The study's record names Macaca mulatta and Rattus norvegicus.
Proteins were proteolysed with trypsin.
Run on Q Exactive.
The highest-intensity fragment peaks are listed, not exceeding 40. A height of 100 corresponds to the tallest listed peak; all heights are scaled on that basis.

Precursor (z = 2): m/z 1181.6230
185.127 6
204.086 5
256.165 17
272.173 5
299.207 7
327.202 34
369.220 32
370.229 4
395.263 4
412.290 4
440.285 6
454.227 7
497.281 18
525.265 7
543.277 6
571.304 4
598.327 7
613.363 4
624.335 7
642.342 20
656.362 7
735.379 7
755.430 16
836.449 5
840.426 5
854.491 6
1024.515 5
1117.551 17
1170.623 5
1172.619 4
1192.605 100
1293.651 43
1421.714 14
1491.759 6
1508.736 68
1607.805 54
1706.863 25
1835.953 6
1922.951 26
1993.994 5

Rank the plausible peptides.
- LAAAISEVVSQTPASTTHTGAPPR | 0.99

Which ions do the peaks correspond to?
272.173 -> y2 | 369.220 -> y3 | 497.281 -> y5 | 598.327 -> y6 | 735.379 -> y7 | 836.449 -> y8 | 1024.515 -> y10 | 1192.605 -> y12 | 1293.651 -> y13 | 1421.714 -> y14 | 1508.736 -> y15 | 1607.805 -> y16 | 1706.863 -> y17 | 1835.953 -> y18 | 185.127 -> b2 | 256.165 -> b3 | 327.202 -> b4 | 440.285 -> b5 | 656.362 -> b7 | 755.430 -> b8 | 854.491 -> b9 | 1170.623 -> b12 | 1922.951 -> b20 | 1993.994 -> b21 | 299.207 -> a4 | 412.290 -> a5 | 1172.619 -> p-H2O^2

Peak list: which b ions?
b2, b3, b4, b5, b7, b8, b9, b12, b20 and b21.